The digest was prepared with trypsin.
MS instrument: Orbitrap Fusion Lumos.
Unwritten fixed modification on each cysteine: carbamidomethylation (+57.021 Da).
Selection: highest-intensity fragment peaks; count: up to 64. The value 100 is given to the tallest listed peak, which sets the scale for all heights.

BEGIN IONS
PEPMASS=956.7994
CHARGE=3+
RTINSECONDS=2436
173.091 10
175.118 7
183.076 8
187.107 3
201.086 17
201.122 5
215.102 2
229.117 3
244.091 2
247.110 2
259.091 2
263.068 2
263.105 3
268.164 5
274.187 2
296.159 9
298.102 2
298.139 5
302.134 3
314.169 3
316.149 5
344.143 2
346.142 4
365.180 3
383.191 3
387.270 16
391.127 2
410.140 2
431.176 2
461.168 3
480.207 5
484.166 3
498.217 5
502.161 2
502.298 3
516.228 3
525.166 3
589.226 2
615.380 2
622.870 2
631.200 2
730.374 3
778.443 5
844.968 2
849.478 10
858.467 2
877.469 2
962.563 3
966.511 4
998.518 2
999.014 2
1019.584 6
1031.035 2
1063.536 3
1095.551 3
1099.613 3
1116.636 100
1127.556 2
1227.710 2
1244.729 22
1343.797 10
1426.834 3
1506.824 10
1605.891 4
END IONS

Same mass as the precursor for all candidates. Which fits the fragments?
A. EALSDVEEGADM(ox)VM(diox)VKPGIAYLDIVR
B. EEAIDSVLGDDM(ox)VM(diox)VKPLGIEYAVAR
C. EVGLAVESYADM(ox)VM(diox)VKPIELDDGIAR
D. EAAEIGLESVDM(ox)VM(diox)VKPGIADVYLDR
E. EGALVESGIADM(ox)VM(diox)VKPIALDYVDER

Choose A, EALSDVEEGADM(ox)VM(diox)VKPGIAYLDIVR.

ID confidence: 90%
Marked peaks: a2 (173.09), y1 (175.12), b2-H2O (183.08), int(DV-CO) (187.11), b2 (201.09), int(LS) (201.12), int(DV) (215.10), int(VE) (229.12), int(GAD) (244.09), int(M(ox)V) (247.11), int(EE) (259.09), int(DM(ox)) (263.07), int(VM(diox)) (263.11), int(PGI) (268.16), y2 (274.19), b3-H2O (296.16), int(LSD-H2O) (298.14), int(SDV) (302.13), b3 (314.17), int(LSD) (316.15), int(DVE) (344.14), b4-H2O (383.19), y3 (387.27), int(GADM(ox)) (391.13), int(M(ox)VM(diox)) (410.14), int(SDVE) (431.18), b5-H2O (498.22), y4 (502.30), b5 (516.23), int(DM(ox)VM(diox)) (525.17), y5 (615.38), y11^2+ (622.87), y6 (778.44), y7 (849.48), y8 (962.56), y18-CH4SO^2+ (966.51), y18^2+ (998.52), y18^2+ isotope (999.01), y9 (1019.58), y20-CH4SO^2+ (1095.55), y10-NH3 (1099.61), y10 (1116.64), y20^2+ (1127.56), y11-NH3 (1227.71), y11 (1244.73), y12 (1343.80), y13 (1506.82), y14 (1605.89)